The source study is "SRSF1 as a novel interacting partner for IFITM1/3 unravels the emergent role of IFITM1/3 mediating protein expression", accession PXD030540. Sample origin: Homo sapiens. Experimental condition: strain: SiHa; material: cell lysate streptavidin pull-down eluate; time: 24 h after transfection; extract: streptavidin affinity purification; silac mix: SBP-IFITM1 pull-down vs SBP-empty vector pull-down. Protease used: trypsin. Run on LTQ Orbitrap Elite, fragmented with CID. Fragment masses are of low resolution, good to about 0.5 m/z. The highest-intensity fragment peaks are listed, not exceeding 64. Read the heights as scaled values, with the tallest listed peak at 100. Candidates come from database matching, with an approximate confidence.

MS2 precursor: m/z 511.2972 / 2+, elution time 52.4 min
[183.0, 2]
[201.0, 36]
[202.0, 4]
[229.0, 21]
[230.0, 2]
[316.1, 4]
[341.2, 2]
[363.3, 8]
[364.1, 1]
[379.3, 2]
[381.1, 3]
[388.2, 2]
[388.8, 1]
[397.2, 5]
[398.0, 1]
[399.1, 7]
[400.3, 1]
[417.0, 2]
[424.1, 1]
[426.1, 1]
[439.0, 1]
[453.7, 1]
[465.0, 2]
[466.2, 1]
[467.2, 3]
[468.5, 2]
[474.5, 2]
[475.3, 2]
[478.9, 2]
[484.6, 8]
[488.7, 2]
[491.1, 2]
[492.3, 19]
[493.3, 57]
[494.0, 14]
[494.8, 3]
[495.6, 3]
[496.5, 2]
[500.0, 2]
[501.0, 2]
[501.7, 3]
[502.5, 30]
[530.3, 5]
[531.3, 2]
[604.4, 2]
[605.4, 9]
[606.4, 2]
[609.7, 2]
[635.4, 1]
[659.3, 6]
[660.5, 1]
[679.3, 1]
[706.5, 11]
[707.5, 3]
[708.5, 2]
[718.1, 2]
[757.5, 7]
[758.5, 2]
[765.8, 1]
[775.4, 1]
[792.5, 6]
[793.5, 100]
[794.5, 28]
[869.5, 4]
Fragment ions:
* 363.3 = y3 +PLK(+6)
* 492.3 = y4 +E
* 605.4 = y5 +I
* 706.5 = y6 +T
* 793.5 = y7 +S
* 229.0 = b2 +DL
* 316.1 = b3 +S
* 530.3 = b5 +TI
* 659.3 = b6 +E
* 869.5 = b8 +PL
* 399.1 = b4-H2O
* 201.0 = a2
* 502.5 = prec-H2O++
* 364.1 = y3 13C
* 531.3 = b5 13C
* 606.4 = y5 13C
* 660.5 = b6 13C
* 707.5 = y6 13C
* 794.5 = y7 13C
Matches:
1) DLSTIEPLK(+6) (confidence 0.50)
2) DISTLEPLK(+6) (confidence 0.50)
These differ only by I and L, which have the same mass.
Observed mass: 1020.580 Da